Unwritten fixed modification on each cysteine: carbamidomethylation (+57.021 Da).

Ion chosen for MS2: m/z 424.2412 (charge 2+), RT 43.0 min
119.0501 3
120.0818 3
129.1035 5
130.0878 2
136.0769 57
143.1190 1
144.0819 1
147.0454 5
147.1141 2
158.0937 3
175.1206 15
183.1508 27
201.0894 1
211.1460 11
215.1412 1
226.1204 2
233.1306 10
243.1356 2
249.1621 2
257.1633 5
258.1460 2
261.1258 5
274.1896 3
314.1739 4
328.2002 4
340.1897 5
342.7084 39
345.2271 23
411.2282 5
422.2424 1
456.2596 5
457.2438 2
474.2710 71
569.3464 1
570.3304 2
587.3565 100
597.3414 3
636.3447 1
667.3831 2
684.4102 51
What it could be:
  LYPEGLR	high
Error: +9.3 ppm; Matched intensity: 37%; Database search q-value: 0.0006; Protein match: V-type proton ATPase subunit d 2 (ATP6V0D2, Q8N8Y2); Protein positions: 247-253; Organism: Homo sapiens; Precursor neutral mass: 846.468 Da; Residues whose order the peaks leave open: L1-P3, G5-L6
Peak identities:
  136.0769 imm(Y)
  158.0937 y1-NH3
  175.1206 y1
  249.1621 a2
  328.2002 y3-NH3
  345.2271 y3
  456.2596 y4-H2O
  457.2438 y4-NH3
  474.2710 y4

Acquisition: The sample was taken from Homo sapiens. Sample conditions: strain: RKO; material: cell lysate; health: colorectal cancer; treatment: glyceraldehyde 3-phosphate. Enzymatic digestion was performed using trypsin. MS instrument: Orbitrap Fusion Lumos | fragmentation: HCD.